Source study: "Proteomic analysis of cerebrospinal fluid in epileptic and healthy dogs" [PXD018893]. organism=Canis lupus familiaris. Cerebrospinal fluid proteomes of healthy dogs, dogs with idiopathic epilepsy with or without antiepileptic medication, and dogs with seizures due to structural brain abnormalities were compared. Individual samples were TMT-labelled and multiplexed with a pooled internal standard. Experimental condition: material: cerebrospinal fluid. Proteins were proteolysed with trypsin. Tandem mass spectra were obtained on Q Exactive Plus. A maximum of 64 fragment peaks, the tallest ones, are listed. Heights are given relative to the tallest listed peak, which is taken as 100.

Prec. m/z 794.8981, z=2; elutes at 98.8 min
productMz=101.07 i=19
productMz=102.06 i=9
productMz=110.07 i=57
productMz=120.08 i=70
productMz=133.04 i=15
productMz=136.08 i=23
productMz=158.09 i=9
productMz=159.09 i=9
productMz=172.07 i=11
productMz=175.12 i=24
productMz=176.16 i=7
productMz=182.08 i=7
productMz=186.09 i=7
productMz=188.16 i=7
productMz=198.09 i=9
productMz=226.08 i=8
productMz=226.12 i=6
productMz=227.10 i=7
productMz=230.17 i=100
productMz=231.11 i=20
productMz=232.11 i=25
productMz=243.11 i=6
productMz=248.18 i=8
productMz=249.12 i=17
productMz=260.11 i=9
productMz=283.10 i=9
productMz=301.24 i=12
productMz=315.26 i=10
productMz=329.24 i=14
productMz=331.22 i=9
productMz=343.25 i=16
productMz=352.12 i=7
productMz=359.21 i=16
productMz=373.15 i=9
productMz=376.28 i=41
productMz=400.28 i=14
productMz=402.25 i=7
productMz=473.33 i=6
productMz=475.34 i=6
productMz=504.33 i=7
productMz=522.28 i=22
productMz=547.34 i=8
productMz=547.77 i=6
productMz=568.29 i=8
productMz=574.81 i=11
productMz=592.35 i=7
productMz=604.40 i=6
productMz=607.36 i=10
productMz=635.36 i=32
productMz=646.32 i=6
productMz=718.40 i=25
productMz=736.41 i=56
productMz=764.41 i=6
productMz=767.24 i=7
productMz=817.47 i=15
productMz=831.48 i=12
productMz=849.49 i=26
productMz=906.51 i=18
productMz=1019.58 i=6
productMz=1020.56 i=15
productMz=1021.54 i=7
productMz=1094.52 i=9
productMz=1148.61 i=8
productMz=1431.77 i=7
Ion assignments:
m/z 182.08: y1
m/z 359.21: b1
m/z 522.28: b2
m/z 635.36: b3
m/z 736.41: b4
m/z 849.49: b5
m/z 906.51: b6
m/z 1020.56: b7
m/z 1148.61: b8
m/z 718.40: b4-H2O
m/z 831.48: b5-H2O
m/z 331.22: a1
m/z 607.36: a3
m/z 101.07: Imm-Q
m/z 102.06: Imm-E
m/z 133.04: Imm-C(cam)
m/z 136.08: Imm-Y
m/z 230.17: tag ion
ID: [+229.1629]-EYLTIGNQC[+57.0215]VY (secure, 99%)
Chemical formula: C68[13C]4H110N15[15N]O22S; Matched intensity: 42%; Bond coverage: 9 of 10; Measured neutral mass: 1587.782 Da; Stretches of unproven order: C9-V10